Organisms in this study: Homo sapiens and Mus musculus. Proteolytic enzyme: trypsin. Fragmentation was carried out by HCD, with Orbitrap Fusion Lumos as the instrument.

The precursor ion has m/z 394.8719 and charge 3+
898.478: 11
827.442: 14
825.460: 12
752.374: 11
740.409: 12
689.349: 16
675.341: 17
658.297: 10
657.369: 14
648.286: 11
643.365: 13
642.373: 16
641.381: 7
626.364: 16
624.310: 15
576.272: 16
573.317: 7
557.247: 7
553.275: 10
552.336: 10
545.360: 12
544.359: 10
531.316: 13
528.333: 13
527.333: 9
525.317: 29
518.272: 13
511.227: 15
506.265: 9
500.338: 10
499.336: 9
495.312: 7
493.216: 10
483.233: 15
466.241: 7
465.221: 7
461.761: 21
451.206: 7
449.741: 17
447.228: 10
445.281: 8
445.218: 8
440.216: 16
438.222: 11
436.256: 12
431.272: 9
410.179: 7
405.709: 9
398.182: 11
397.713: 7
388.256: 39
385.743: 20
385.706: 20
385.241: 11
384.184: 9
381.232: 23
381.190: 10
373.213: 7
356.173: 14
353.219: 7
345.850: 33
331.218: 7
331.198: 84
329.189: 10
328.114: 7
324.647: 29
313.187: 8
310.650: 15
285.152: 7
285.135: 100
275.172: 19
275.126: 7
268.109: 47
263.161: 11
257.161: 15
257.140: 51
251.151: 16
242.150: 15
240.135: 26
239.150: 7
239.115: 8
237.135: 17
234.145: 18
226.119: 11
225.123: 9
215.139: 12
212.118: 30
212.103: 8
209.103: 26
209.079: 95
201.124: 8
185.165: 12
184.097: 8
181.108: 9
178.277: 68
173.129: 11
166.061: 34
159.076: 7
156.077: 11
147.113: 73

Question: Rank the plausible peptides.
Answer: FHASNTHLQK, 99%

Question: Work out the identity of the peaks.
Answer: y1 147.113 | y2 275.172 | y3 388.256 | y4 525.317 | y4^2 263.161 | y5 626.364 | y6 740.409 | y7 827.442 | y8 898.478 | y8^2 449.741 | y9^2 518.272 | y9^3 345.850 | b2 285.135 | b3 356.173 | b5 557.247 | b6 658.297 | b7^2 398.182 | y2-H2O 257.161 | y7-NH3^2 405.709 | a2 257.140 | internal-HASN 410.179 | internal-NTHL 466.241